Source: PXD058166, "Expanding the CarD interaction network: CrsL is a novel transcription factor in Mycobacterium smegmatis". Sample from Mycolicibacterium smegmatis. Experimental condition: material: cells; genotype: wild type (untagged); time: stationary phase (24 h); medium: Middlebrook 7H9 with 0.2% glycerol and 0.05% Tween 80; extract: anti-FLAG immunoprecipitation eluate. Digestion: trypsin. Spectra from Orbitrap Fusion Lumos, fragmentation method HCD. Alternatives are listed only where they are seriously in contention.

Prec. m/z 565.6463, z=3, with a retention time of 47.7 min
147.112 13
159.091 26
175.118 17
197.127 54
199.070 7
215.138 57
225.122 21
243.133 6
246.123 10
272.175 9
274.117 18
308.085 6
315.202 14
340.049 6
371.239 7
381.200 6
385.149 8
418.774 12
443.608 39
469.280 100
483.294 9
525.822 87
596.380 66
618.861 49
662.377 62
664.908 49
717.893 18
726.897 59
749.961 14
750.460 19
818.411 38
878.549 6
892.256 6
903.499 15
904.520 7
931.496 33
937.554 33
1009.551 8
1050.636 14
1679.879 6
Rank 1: EIESWLGALRGPAPAK
Match probability: 99%
Close rivals: none
Modifications: none
Formula: C77H123N21O22
Calculated monoisotopic mass: 1693.9152 Da
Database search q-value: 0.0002
Protein match: Trehalose monomycolate exporter MmpL3 (mmpL3, A0QP27)
Measured neutral mass: 1693.917 Da
Peak labels: {"147.112": "y1", "159.091": "imm. W", "215.138": "a2", "225.122": "b2-H2O", "243.133": "b2", "246.123": "internal SW-CO", "274.117": "internal SW", "315.202": "y3", "469.280": "y10++", "483.294": "y5", "525.822": "y11++", "618.861": "y12++", "662.377": "y13++", "717.893": "y14-H2O++", "726.897": "y14++", "937.554": "y10", "1050.636": "y11"}